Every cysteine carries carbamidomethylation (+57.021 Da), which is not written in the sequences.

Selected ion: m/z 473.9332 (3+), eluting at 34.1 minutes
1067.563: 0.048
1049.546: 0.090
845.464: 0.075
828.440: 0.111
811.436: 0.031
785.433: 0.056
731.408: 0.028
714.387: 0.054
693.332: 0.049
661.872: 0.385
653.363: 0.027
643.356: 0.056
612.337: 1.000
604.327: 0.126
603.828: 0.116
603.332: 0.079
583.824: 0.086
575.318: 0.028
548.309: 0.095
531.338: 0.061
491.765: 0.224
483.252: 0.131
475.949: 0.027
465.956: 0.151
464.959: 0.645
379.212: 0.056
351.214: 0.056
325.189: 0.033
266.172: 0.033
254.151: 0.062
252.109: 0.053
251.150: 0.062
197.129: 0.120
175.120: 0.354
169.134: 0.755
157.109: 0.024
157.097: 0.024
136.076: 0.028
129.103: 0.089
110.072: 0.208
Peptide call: PVGAIHNAESLRR
ID confidence: 99%
Could also be: -
PTMs: none | Calculated mass: 1418.7742 Da | Precursor mass error: +2.5 ppm | From protein: Mitochondrial chaperone BCS1 (BCS1L, Q9Y276) | Position in protein: 407-419 | Organism: Homo sapiens
Peak identities: 612.337 is y11^2+ | 169.134 is a2 | 661.872 is y12^2+ | 175.120 is y1 | 491.765 is y8^2+ | 110.072 is immonium H | 483.252 is y8-NH3^2+ | 604.327 is y11-NH3^2+ M+1 | 197.129 is b2 | 603.828 is y11-NH3^2+ | 828.440 is y7-NH3 | 548.309 is y9^2+ | 129.103 is int(VG-CO) | 583.824 is y10^2+ | 603.332 is y11-H2O^2+ | 845.464 is y7 | 254.151 is b3 | 251.150 is int(IH) | 531.338 is y4 | 379.212 is int(GAIH) | 643.356 is y5-NH3 | 714.387 is y6-NH3 | 252.109 is int(HN) | 266.172 is y4^2+ | 325.189 is b4 | 575.318 is y10-NH3^2+ | 653.363 is y12-NH3^2+ | 157.109 is y1-H2O | 157.097 is int(VG)

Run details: The material is from Homo sapiens. Peptide fragmentation: HCD.